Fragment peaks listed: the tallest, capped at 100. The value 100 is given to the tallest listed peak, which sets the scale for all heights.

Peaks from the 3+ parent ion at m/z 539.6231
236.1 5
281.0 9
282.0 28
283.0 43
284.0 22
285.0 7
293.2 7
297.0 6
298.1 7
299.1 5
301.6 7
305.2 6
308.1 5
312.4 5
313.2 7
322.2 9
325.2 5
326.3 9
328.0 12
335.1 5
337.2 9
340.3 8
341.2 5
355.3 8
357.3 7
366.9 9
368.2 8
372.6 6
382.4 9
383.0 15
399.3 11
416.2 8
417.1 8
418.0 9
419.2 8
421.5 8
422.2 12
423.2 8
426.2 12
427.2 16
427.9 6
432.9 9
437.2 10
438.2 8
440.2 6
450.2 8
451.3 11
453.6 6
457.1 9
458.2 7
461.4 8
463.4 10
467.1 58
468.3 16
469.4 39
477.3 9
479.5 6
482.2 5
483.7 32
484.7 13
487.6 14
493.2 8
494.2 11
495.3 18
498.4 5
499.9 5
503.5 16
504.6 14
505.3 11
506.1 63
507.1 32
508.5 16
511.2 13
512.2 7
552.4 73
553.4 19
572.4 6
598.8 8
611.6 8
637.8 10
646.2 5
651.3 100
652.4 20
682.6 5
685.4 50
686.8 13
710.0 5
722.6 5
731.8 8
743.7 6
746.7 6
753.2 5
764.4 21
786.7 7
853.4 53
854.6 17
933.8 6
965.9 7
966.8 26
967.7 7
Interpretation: LTVEEIPAIVDDFR
Match confidence: uncertain
Alternatives: LTVEEIPALVDDFR - uncertain
Fragment assignments (best match): 322.2 is y2; 326.3 is y5++; 383.0 is b7-H2O++ or y6++; 437.2 is y3; 467.1 is y8++; 483.7 is b9++; 552.4 is y4; 553.4 is y4 iso1; 572.4 is b5; 651.3 is y5; 685.4 is b6; 764.4 is y6; 853.4 is b8; 854.6 is b8 iso1

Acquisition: The study's record names Triticum aestivum and [Pennisetum] glaucum subsp. monodii. The sample: extract: total protein, SDS-PAGE pre-fractionated, in-gel tryptic digest. Digestion protease: trypsin. Fragment spectra were generated by CID and measured on LTQ Orbitrap Elite. Fragment tolerance: 0.5 m/z.